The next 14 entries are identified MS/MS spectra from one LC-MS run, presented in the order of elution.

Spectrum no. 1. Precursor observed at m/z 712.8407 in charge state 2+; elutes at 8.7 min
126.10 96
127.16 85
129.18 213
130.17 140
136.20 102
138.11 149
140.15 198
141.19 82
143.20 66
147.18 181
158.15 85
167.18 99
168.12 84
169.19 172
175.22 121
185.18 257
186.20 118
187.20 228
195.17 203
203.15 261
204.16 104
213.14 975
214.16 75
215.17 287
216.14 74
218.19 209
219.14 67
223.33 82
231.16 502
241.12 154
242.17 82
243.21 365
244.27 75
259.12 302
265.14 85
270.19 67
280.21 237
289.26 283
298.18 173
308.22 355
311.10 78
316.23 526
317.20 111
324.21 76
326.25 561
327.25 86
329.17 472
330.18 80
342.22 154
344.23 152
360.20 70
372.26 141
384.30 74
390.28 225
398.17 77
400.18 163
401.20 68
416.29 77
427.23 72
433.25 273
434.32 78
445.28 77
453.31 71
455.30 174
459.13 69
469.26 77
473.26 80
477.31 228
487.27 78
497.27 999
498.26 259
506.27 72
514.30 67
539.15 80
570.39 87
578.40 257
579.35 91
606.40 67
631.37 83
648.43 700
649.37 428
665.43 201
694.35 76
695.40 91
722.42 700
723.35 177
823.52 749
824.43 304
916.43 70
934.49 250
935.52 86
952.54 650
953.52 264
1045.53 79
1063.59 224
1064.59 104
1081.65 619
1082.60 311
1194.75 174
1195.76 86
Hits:
- ETIEETGSTSTAAK 99%
Species: Apis mellifera
Explained peaks:
ion	m/z
y1	147.18
y2	218.19
y3	289.26
y4	390.28
y5	477.31
y6	578.40
y7	665.43
y8	722.42
y9	823.52
y10	952.54
y11	1081.65
y12	1194.75
y13++	648.43
b2	231.16
b3	344.23
b4	473.26
y1-H2O	129.18
y4-H2O	372.26
y7-H2O++	324.21
y10-H2O	934.49
y11-H2O	1063.59
b2-H2O	213.14
b3-H2O	326.25
b4-H2O	455.30
a2	203.15
a3	316.23
a4	445.28
y6 isotope	579.35
y8 isotope	723.35
y9 isotope	824.43
y10 isotope	953.52
y11 isotope	1082.60
y12 isotope	1195.76

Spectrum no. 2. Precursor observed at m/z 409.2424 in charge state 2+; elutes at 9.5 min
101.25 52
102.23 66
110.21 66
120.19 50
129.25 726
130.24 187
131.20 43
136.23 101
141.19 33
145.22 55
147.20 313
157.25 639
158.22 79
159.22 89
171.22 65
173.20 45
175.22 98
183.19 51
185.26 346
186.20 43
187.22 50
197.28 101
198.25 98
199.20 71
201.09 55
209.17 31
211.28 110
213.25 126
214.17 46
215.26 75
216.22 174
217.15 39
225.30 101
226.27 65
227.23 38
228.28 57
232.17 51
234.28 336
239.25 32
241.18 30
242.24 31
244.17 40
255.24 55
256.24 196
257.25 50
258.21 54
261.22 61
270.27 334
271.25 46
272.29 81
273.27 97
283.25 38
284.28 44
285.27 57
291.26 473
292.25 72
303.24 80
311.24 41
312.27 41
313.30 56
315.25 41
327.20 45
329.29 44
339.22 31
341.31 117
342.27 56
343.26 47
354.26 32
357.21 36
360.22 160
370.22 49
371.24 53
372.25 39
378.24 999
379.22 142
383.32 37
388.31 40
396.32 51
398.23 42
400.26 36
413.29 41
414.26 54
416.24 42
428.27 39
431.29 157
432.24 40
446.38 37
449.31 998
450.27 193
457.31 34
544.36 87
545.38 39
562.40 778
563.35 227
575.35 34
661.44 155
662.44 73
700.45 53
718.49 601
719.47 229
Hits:
- VGVLASGSK 99%
Species: Apis mellifera
Explained peaks:
ion	m/z
y1	147.20
y2	234.28
y3	291.26
y4	378.24
y5	449.31
y5++	225.30
y6	562.40
y7	661.44
y8	718.49
b2	157.25
b3	256.24
y3-H2O	273.27
y5-H2O	431.29
y6-H2O	544.36
y8-H2O	700.45
a3	228.28
a4	341.31
a2 or y1-H2O	129.25
y2-H2O or y5-H2O++	216.22
y4 isotope	379.22
y5 isotope	450.27
y6 isotope	563.35
y7 isotope	662.44
y8 isotope	719.47

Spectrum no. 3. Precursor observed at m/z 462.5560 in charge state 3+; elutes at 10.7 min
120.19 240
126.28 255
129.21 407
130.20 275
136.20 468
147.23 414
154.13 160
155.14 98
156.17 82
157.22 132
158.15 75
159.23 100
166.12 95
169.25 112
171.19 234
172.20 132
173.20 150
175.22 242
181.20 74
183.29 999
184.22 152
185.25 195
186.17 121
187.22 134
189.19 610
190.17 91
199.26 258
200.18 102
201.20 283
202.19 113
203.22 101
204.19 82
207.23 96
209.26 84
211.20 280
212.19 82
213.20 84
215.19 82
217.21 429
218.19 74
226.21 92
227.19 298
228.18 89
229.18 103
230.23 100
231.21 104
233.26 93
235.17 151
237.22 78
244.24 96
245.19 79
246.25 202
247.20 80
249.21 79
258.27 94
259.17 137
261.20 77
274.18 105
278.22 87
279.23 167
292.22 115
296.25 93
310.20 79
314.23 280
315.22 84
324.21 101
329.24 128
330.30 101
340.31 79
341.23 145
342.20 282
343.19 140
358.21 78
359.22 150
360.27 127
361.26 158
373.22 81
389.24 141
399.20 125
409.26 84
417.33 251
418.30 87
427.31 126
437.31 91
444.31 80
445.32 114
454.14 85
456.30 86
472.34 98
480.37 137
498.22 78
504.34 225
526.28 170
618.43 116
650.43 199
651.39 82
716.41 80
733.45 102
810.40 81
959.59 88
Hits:
- SEPIPEDNSGNVK 99%
Species: Apis mellifera
Explained peaks:
ion	m/z
y1	147.23
y2	246.25
y3	360.27
y4	417.33
y5	504.34
y6	618.43
y7	733.45
y9	959.59
y9++	480.37
b2	217.21
b3	314.23
b4	427.31
y1-H2O	129.21
y7-H2O++	358.21
b3-H2O	296.25
b4-H2O	409.26
a2	189.19
y4 isotope	418.30

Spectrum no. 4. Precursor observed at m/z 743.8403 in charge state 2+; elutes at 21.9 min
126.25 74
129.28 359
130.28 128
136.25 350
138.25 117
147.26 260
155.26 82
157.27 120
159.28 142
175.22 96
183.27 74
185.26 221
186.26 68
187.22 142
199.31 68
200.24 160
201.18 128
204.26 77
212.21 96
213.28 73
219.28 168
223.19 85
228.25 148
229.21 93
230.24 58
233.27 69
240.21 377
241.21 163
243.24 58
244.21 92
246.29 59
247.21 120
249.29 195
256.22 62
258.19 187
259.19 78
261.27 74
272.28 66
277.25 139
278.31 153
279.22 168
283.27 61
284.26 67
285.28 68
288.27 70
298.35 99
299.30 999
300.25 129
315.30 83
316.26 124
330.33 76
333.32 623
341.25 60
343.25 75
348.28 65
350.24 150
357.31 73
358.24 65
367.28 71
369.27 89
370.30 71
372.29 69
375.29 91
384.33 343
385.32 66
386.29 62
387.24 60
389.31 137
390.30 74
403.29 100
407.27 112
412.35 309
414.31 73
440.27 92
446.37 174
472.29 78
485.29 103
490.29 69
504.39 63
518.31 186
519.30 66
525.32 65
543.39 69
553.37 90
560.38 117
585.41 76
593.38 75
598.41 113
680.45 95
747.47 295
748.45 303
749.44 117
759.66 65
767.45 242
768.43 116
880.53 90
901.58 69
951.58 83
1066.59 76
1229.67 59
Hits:
- EQYDAISSSVEMK 99%
Species: Apis mellifera
Explained peaks:
ion	m/z
y1	147.26
y2	278.31
y3	407.27
y5	593.38
y6	680.45
y7	767.45
y7++	384.33
y8	880.53
y9	951.58
y10	1066.59
y11	1229.67
b2	258.19
y1-H2O	129.28
y2-NH3	261.27
y3-H2O	389.31
b2-H2O	240.21
b3-H2O	403.29
b4-H2O	518.31
imm. Y	136.25
y7 isotope	768.43

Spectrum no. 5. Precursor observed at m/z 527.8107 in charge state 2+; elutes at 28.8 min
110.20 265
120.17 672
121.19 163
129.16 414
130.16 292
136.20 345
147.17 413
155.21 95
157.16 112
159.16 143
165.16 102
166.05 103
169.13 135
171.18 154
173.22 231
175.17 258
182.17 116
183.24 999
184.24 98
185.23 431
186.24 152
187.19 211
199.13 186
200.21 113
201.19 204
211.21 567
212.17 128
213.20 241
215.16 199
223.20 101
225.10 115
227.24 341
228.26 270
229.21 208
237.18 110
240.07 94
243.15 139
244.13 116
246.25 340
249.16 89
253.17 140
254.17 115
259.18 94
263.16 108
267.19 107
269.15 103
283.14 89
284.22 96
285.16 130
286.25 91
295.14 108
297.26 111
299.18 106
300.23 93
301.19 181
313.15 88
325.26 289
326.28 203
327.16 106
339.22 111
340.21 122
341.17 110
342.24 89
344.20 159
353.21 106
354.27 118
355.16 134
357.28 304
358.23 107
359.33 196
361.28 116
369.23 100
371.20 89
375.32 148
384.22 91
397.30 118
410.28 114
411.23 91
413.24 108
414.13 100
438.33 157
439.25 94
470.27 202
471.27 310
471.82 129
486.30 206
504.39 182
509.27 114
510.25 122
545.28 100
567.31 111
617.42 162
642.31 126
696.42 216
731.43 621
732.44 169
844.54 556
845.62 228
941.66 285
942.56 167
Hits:
- IPLNLEEVK 99%
Species: Apis mellifera
Explained peaks:
ion	m/z
y1	147.17
y2	246.25
y3	375.32
y4	504.39
y5	617.42
y6	731.43
y7	844.54
y8	941.66
y8++	471.27
b2	211.21
b4	438.33
y1-H2O	129.16
y4-H2O	486.30
a2	183.24
y3-H2O or y6-H2O++	357.28
y6 isotope	732.44
y7 isotope	845.62
y8 isotope	942.56

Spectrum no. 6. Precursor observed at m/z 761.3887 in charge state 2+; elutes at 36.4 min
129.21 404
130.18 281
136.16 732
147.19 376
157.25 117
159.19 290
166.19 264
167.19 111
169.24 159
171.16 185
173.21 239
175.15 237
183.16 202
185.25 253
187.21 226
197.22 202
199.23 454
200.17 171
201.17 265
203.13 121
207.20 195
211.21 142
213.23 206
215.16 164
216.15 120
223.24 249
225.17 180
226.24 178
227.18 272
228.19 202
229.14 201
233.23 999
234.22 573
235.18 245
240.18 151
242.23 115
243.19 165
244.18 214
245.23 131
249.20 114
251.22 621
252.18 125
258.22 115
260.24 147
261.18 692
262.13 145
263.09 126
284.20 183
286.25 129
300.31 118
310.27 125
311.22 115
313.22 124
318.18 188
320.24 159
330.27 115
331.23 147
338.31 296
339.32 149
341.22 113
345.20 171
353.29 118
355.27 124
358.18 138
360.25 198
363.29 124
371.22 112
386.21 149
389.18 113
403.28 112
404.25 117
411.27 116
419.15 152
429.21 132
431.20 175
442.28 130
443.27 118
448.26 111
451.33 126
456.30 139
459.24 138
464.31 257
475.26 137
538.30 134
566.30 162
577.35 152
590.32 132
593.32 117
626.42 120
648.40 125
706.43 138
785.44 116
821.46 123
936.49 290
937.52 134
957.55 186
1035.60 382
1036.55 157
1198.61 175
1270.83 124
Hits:
- LLPYVDDLETESK 99%
Species: Apis mellifera
Explained peaks:
ion	m/z
y1	147.19
y2	234.22
y3	363.29
y4	464.31
y5	593.32
y6	706.43
y7	821.46
y7++	411.27
y8	936.49
y9	1035.60
y10	1198.61
y11++	648.40
b2	227.18
y1-H2O	129.21
a2	199.23
imm. Y	136.16
y8 isotope	937.52
y9 isotope	1036.55

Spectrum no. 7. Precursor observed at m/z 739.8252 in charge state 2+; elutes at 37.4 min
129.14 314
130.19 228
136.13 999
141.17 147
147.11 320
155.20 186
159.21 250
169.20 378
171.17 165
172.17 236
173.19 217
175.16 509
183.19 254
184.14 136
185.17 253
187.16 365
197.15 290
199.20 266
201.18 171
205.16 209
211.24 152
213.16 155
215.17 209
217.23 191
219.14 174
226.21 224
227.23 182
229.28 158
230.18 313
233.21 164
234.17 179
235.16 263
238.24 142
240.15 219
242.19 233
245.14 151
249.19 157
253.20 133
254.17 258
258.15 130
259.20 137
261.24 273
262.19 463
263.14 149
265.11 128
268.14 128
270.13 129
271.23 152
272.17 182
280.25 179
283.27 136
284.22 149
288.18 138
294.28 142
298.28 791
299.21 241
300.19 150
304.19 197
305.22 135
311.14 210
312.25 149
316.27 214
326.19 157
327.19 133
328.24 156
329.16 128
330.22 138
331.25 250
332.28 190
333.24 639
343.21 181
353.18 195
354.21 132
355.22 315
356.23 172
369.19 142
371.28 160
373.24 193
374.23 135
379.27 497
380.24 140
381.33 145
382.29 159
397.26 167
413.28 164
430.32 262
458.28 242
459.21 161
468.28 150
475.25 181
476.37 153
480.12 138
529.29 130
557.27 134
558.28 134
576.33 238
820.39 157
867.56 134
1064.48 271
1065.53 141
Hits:
- [Acetyl]-TATVEDYYDGFR 99%
Species: Apis mellifera
Explained peaks:
ion	m/z
y1	175.16
y3	379.27
y6	820.39
y8	1064.48
b2	215.17
b3	316.27
y2-H2O	304.19
b2-H2O	197.15
b3-H2O	298.28
b4-H2O	397.26
a2	187.16
a3	288.18
imm. Y	136.13
y3 isotope	380.24
y8 isotope	1065.53

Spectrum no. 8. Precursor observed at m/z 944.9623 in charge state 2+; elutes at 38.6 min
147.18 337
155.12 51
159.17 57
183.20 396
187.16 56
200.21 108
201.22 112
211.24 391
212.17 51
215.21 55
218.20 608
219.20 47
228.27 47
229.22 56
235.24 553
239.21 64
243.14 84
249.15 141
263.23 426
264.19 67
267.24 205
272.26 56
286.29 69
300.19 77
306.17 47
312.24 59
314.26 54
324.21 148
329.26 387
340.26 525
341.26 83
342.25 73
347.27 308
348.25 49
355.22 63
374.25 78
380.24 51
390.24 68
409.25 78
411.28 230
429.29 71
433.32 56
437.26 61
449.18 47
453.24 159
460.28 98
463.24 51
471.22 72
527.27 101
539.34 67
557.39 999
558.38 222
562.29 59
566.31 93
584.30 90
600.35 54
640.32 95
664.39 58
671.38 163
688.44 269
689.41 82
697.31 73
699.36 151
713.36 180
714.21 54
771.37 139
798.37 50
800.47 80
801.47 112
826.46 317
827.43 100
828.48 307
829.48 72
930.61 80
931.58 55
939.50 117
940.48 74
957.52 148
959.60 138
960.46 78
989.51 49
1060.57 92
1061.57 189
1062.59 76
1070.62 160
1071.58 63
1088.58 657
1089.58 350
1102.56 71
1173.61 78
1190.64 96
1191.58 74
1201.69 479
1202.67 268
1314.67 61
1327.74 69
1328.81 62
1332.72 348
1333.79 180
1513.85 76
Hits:
- VYIGEHEMEIMPLEAK 99%
Species: Apis mellifera
Explained peaks:
ion	m/z
y1	147.18
y2	218.20
y3	347.27
y4	460.28
y5	557.39
y6	688.44
y7	801.47
y8	930.61
y9	1061.57
y10	1190.64
y11	1327.74
y11++	664.39
y13	1513.85
b2	263.23
b4	433.32
b5	562.29
b6	699.36
b7	828.48
b8	959.60
b9	1088.58
b10	1201.69
b11	1332.72
y2-H2O	200.21
y2-NH3	201.22
y3-H2O	329.26
y5-H2O	539.34
b9-H2O	1070.62
b11-H2O	1314.67
a2	235.24
a7	800.47
a9	1060.57
a6 or y6-NH3	671.38
y5 isotope	558.38
y6 isotope	689.41
b7 isotope	829.48
b8 isotope	960.46
y9 isotope	1062.59
b9-H2O isotope	1071.58
b9 isotope	1089.58
y10 isotope	1191.58
b10 isotope	1202.67
y11 isotope	1328.81
b11 isotope	1333.79

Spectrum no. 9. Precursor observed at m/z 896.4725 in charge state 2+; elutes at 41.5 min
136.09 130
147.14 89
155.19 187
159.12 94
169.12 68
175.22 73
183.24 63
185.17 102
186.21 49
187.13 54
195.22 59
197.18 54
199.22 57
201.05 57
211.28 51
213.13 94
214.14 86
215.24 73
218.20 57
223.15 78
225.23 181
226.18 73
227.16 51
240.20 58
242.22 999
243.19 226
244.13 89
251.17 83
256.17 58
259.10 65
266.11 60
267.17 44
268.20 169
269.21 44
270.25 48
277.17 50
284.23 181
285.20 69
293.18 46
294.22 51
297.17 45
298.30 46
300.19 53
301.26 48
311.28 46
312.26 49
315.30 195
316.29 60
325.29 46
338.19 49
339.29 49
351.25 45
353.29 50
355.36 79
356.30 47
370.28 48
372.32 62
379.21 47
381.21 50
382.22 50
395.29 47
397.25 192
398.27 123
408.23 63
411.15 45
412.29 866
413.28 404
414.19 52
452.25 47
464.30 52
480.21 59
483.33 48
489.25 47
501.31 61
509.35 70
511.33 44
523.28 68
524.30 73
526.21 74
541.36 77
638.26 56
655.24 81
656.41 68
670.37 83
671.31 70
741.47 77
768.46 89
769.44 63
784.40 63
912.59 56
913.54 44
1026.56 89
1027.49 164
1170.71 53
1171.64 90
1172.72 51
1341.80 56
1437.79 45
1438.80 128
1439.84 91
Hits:
- IQLPGLEEEIEEPPAK 99%
Species: Apis mellifera
Explained peaks:
ion	m/z
y1	147.14
y2	218.20
y3	315.30
y4	412.29
y5	541.36
y6	670.37
y8	912.59
y10	1170.71
y13	1437.79
b2	242.22
b3	355.36
b4	452.25
b5	509.35
y3-H2O	297.17
y3-NH3	298.30
y4-NH3	395.29
y5-H2O	523.28
y5-NH3	524.30
b2-NH3	225.23
b3-NH3	338.19

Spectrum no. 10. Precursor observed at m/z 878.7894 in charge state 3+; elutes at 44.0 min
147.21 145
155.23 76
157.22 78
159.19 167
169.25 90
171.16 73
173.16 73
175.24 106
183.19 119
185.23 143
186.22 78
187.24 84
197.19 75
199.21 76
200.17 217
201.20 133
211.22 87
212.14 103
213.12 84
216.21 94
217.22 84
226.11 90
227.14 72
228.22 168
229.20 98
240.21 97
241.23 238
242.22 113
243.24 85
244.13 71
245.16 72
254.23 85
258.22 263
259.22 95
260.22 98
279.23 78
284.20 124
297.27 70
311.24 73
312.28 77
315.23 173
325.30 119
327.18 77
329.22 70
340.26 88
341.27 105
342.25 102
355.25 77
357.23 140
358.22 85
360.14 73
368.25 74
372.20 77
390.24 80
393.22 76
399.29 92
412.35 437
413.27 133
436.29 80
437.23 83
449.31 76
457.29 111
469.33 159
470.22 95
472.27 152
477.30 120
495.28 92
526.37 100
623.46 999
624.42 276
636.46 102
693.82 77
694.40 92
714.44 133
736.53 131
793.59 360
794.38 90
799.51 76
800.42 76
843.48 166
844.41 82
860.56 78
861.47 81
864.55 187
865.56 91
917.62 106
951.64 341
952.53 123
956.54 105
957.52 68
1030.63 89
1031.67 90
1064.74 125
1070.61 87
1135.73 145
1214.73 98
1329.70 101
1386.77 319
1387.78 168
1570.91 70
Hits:
- TRPPFDEINGSDGIALSAGLPGGPPAK 99%
Species: Apis mellifera
Explained peaks:
ion	m/z
y1	147.21
y3	315.23
y4	412.35
y5	469.33
y6	526.37
y7	623.46
y7++	312.28
y8	736.53
y9	793.59
y10	864.55
y11	951.64
y12	1064.74
y13	1135.73
b2	258.22
b3	355.25
b6	714.44
b7	843.48
b8	956.54
b9	1070.61
b11	1214.73
b12	1329.70
b13	1386.77
b13++	693.82
b15	1570.91
y3-H2O	297.27
b2-H2O	240.21
b2-NH3	241.23
y4 isotope	413.27
y7 isotope	624.42
b7 isotope	844.41
y10 isotope	865.56
y11 isotope	952.53
b8 isotope	957.52
b13 isotope	1387.78

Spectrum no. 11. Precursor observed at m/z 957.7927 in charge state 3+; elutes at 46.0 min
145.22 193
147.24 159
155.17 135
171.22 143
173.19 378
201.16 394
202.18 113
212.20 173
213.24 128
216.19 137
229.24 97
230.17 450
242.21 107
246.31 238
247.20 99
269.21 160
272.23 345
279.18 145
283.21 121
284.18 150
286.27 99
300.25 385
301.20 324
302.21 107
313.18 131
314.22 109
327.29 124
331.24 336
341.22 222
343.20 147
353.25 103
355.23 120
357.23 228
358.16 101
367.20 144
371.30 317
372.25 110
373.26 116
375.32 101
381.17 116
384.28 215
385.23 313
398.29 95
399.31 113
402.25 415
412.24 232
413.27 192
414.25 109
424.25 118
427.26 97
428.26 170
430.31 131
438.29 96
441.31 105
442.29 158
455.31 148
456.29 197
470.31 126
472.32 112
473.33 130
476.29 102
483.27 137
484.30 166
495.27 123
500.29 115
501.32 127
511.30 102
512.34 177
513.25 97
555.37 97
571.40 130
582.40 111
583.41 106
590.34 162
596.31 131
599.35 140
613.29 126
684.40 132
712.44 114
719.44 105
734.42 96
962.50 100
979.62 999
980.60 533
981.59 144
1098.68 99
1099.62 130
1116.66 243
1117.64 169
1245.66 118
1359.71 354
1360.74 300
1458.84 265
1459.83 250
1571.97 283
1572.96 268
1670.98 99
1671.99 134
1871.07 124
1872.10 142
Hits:
- ATNDAGTAEAVAEVLVNEHPYENTEVK 99%
Species: Apis mellifera
Explained peaks:
ion	m/z
y1	147.24
y2	246.31
y3	375.32
y4	476.29
y5	590.34
y6	719.44
y8	979.62
y9	1116.66
y10	1245.66
y11	1359.71
y12	1458.84
y13	1571.97
y14	1670.98
y16	1871.07
b2	173.19
b4	402.25
b5	473.33
y2-NH3	229.24
y9-H2O	1098.68
y9-NH3	1099.62
b2-H2O	155.17
b3-H2O	269.21
b4-H2O	384.28
b4-NH3	385.23
b5-H2O	455.31
b5-NH3	456.29
b6-H2O	512.34
b7-H2O	613.29
b8-H2O	684.40
a2	145.22
y8 isotope	980.60
y9 isotope	1117.64
y11 isotope	1360.74
y12 isotope	1459.83
y13 isotope	1572.96
y16 isotope	1872.10

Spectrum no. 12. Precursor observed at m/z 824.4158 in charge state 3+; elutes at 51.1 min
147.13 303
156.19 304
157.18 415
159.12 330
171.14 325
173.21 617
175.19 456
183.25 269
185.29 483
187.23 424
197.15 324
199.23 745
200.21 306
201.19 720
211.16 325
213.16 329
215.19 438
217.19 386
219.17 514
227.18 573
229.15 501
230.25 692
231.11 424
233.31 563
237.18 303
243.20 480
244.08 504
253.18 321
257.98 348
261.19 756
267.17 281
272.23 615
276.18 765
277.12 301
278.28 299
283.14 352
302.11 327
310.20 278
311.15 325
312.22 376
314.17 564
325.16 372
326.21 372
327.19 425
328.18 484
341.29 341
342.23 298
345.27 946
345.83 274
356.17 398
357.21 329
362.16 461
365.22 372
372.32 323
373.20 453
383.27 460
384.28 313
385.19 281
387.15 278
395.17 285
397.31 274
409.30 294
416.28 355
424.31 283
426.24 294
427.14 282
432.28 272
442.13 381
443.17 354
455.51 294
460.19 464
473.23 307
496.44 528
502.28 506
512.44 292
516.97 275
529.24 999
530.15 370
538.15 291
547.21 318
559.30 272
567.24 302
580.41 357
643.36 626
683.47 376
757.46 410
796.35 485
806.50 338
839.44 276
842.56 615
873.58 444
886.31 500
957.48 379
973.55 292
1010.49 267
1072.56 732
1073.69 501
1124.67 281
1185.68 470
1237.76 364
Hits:
- SGMLAAESIIEALIDAENNPSPTK 99%
Species: Apis mellifera
Explained peaks:
ion	m/z
y1	147.13
y3	345.27
y4	432.28
y5	529.24
y6	643.36
y7	757.46
y9	957.48
y10	1072.56
y11	1185.68
y15++	806.50
b3	276.18
b5	460.19
b10	973.55
y5 isotope	530.15
y10 isotope	1073.69

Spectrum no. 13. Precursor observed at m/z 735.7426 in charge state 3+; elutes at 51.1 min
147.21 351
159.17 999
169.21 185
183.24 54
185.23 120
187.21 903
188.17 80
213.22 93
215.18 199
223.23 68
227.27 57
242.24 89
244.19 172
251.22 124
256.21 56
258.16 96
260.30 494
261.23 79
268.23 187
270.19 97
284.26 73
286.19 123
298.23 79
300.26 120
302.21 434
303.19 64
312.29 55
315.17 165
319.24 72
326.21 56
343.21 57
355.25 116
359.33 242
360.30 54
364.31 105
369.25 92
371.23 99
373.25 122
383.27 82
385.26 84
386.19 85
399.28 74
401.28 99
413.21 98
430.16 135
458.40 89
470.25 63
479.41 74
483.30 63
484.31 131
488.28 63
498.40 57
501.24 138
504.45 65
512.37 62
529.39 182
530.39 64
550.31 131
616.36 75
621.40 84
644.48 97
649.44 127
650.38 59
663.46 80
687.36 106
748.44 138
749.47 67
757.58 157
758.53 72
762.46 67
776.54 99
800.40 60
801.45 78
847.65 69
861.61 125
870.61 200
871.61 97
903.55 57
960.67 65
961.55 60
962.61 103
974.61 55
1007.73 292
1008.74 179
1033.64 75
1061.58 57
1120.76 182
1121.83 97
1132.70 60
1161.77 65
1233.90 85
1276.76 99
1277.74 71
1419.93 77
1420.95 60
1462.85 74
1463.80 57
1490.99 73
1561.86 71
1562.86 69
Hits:
- VSVDADQADALLHLLDAVVIK 99%
Species: Apis mellifera
Explained peaks:
ion	m/z
y1	147.21
y2	260.30
y3	359.33
y4	458.40
y5	529.39
y6	644.48
y7	757.58
y8	870.61
y9	1007.73
y9++	504.45
y10	1120.76
y11	1233.90
y13	1419.93
y14	1490.99
y18++	960.67
b2	187.21
b3	286.19
b4	401.28
b15	1561.86
y2-H2O	242.24
y5-NH3	512.37
b2-H2O	169.21
b3-H2O	268.23
b4-H2O	383.27
a2	159.17
a4	373.25
y3 isotope	360.30
y5 isotope	530.39
y7 isotope	758.53
y8 isotope	871.61
y9 isotope	1008.74
y10 isotope	1121.83
y13 isotope	1420.95
b15 isotope	1562.86

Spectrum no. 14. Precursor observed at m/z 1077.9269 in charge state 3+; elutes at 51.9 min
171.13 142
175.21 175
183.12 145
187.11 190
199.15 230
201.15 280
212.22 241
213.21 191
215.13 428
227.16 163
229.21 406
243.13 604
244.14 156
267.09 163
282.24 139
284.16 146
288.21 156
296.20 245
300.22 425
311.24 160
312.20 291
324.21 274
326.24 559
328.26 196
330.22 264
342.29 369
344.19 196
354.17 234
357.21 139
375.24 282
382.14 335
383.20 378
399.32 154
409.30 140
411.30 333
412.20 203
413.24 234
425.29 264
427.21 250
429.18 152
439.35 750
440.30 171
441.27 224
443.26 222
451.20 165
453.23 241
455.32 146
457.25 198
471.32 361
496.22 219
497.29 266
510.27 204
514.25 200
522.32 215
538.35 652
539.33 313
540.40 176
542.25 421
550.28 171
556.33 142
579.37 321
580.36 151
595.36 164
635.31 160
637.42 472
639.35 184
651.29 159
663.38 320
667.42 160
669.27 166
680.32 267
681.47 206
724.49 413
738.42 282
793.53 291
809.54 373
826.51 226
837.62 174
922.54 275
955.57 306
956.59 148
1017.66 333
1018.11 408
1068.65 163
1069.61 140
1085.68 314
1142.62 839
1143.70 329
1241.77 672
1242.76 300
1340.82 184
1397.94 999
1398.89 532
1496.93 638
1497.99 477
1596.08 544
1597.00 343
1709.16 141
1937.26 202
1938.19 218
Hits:
- EIVEAVTILETPPMIVVGVVGYIETPHGLR 99%
Species: Apis mellifera
Explained peaks:
ion	m/z
y1	175.21
y2	288.21
y5	579.37
y6	680.32
y7	809.54
y8	922.54
y9	1085.68
y10	1142.62
y11	1241.77
y12	1340.82
y13	1397.94
y14	1496.93
y15	1596.08
y16	1709.16
y18	1937.26
y19++	1017.66
y22+++	793.53
b2	243.13
b3	342.29
b4	471.32
b5	542.25
y3-NH3	328.26
b3-H2O	324.21
b4-H2O	453.23
b7-H2O	724.49
b8-H2O	837.62
a2	215.13
y5 isotope	580.36
y10 isotope	1143.70
y11 isotope	1242.76
y13 isotope	1398.89
y14 isotope	1497.99
y15 isotope	1597.00
y18 isotope	1938.19

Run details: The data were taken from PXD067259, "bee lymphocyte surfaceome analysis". Biological source: Apis mellifera. Enzyme: trypsin. The peptide ions were fragmented by HCD; the mass spectrometer was Orbitrap Exploris 240. Expect fragment mass errors of up to 0.5 m/z.